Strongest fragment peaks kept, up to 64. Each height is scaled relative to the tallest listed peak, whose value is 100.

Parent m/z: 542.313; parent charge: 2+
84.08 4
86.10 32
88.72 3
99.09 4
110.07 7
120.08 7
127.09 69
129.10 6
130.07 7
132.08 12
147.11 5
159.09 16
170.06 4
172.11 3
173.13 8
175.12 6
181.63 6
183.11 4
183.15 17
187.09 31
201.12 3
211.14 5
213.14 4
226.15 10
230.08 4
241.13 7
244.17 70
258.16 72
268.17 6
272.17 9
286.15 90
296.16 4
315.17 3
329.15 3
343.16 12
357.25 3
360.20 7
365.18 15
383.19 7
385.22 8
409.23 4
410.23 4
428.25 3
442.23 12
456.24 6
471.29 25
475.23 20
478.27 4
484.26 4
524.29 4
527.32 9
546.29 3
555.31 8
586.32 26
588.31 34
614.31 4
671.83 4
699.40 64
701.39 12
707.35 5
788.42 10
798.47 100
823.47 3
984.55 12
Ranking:
* VWVLDGGLPK [firm, 99%]
Modifications: none
Share of listed intensity explained: 61%
Bonds covered: 8 of 9
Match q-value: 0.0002
Measured neutral mass: 1082.611 Da
Order not shown by the fragments: none
Interpreted peaks: y1 147.11; y2 244.17; y3 357.25; y5 471.29; y6 586.32; y7 699.40; y8 798.47; y9 984.55; b2 286.15; b3 385.22; y1-H2O 129.10; y2-H2O 226.15; y9-NH3 2+ 484.26; a2 258.16; LP-CO internal 183.15; LP internal 211.14; DGG internal 230.08; GLP internal 268.17; LDGG internal 343.16; K-NH3 immonium 84.08; L/I immonium 86.10; W immonium 159.09

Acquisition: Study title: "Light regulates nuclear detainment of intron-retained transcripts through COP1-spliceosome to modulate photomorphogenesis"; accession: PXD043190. Sample organism: Arabidopsis thaliana. Experimental condition: genotype: DCS3 overexpression (HA tag); treatment: immunoprecipitation bait DCS3 (HA tag). Digestion of the proteins employed trypsin. Recorded with HCD fragmentation (instrument: Orbitrap Fusion).